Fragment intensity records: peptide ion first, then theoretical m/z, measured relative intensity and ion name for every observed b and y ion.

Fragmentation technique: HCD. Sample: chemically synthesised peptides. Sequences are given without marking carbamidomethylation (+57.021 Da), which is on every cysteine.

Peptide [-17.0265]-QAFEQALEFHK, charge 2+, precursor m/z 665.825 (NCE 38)
* [284.172, 100] y2
* [431.240, 59] y3
* [744.404, 48] y6
* [330.145, 41] b3
* [560.283, 35] y4
* [673.367, 35] y5
* [147.113, 31] y1
* [459.187, 24] b4
* [658.283, 20] b6
* [872.462, 11] y7
* [587.246, 10] b5
* [183.076, 9] b2
* [1001.505, 9] y8

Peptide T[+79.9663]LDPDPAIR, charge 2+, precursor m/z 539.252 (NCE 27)
* [668.373, 100] y6
* [456.293, 37] y4
* [783.400, 30] y7
* [334.690, 28] y6(2+)
* [392.203, 8] y7(2+)
* [896.484, 8] y8
* [295.105, 7] b2
* [175.119, 5] y1
* [410.132, 3] b3
* [571.320, 2] y5

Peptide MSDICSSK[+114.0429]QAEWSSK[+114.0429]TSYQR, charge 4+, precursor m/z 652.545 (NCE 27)
* [826.043, 100] y19(3+)
* [654.321, 66] y5
* [628.805, 40] y9(2+)
* [720.996, 40] y16(3+)
* [797.033, 38] y18(3+)
* [553.273, 37] y4
* [758.690, 28] y17(3+)
* [1080.990, 28] y16(2+)
* [334.107, 27] b3
* [1000.975, 26] y15(2+)
* [1070.522, 26] y8
* [219.080, 21] b2
* [492.249, 18] y7(2+)
* [728.844, 18] y11(2+)
* [983.490, 18] y7
* [466.241, 16] y3
* [792.874, 16] y12(2+)
* [957.459, 15] y14(2+)
* [175.119, 13] y1
* [535.765, 12] y8(2+)
* [913.943, 12] y13(2+)
* [1256.602, 12] y9
* [1385.644, 10] y10
* [693.326, 9] y10(2+)

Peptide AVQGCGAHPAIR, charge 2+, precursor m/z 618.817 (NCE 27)
* [533.764, 100] y10(2+)
* [938.463, 81] y9
* [456.293, 80] y4
* [781.341, 66] b8
* [721.410, 32] y7
* [593.352, 27] y5
* [1066.521, 24] y10
* [469.735, 22] y9(2+)
* [583.298, 21] y11(2+)
* [171.113, 20] b2
* [881.441, 19] y8
* [175.119, 16] y1
* [299.171, 16] b3
* [1062.515, 11] b11
* [441.224, 8] y8(2+)
* [516.224, 7] b5
* [644.282, 7] b7
* [356.193, 6] b4
* [573.245, 4] b6
* [664.389, 4] y6
* [359.240, 3] y3

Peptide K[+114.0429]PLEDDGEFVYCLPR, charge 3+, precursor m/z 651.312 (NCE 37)
* [708.350, 100] y5
* [545.286, 45] y4
* [807.418, 32] y6
* [998.443, 26] b8
* [272.172, 18] y2
* [954.487, 14] y7
* [385.256, 13] y3
* [1145.511, 11] b9
* [453.282, 10] b3
* [175.119, 9] y1
* [869.400, 9] b7
* [340.198, 7] b2
* [582.325, 6] b4
* [812.378, 6] b6
* [354.679, 4] y5(2+)
* [697.352, 4] b5
* [499.725, 2] b8(2+)
* [406.693, 1] b6(2+)
* [1244.579, 1] b10

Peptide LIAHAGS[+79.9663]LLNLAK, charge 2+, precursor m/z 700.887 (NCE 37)
* [218.150, 100] y2
* [147.113, 89] y1
* [227.175, 67] b2
* [445.277, 59] y4
* [435.271, 49] b4
* [331.234, 42] y3
* [506.309, 40] b5
* [1070.539, 27] b10
* [552.284, 25] y10(2+)
* [563.330, 23] b6
* [558.361, 21] y5
* [956.497, 21] b9
* [966.502, 15] y9
* [671.445, 14] y6
* [448.236, 13] y8(2+)
* [843.412, 13] b8
* [587.803, 11] y11(2+)
* [298.213, 8] b3
* [730.328, 7] b7
* [895.465, 6] y8
* [535.773, 5] b10(2+)

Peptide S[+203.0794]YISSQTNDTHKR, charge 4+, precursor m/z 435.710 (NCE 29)
* [587.284, 100] y10(2+)
* [643.826, 76] y11(2+)
* [543.768, 36] y9(2+)
* [436.223, 34] y7(2+)
* [871.438, 19] y7
* [541.320, 16] y4
* [175.119, 14] y1
* [770.390, 13] y6
* [999.497, 5] y8
* [500.252, 4] y8(2+)
* [1173.561, 4] y10

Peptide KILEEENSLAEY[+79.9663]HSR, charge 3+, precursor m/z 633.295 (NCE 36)
* [842.319, 100] y6
* [771.282, 39] y5
* [642.240, 33] y4
* [421.663, 25] y6(2+)
* [955.403, 22] y7
* [175.119, 20] y1
* [943.473, 16] b8
* [262.151, 14] y2
* [1042.435, 14] y8
* [399.210, 13] y3
* [856.441, 9] b7
* [355.270, 5] b3
* [386.145, 5] y5(2+)
* [742.398, 5] b6
* [1156.478, 5] y9
* [321.623, 4] y4(2+)
* [613.356, 3] b5

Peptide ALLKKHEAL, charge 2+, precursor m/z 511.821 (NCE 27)
* [446.274, 100] b8(2+)
* [419.761, 70] y7(2+)
* [838.515, 54] y7
* [725.430, 42] y6
* [410.756, 41] b7(2+)
* [185.128, 39] b2
* [597.336, 25] y5
* [469.241, 23] y4
* [476.303, 20] y8(2+)
* [820.504, 20] b7
* [203.139, 14] y2
* [554.402, 14] b5
* [298.213, 11] b3
* [363.219, 9] y6(2+)
* [132.102, 8] y1
* [691.461, 5] b6
* [332.182, 3] y3
* [426.307, 2] b4

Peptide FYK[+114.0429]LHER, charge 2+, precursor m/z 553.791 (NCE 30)
* [554.305, 100] y4
* [796.442, 37] y5
* [480.257, 23] y6(2+)
* [441.220, 20] y3
* [398.725, 13] y5(2+)
* [553.277, 12] b3
* [304.162, 10] y2
* [175.119, 9] y1
* [959.506, 7] y6
* [311.139, 3] b2
* [666.361, 3] b4
* [803.420, 3] b5
* [932.462, 3] b6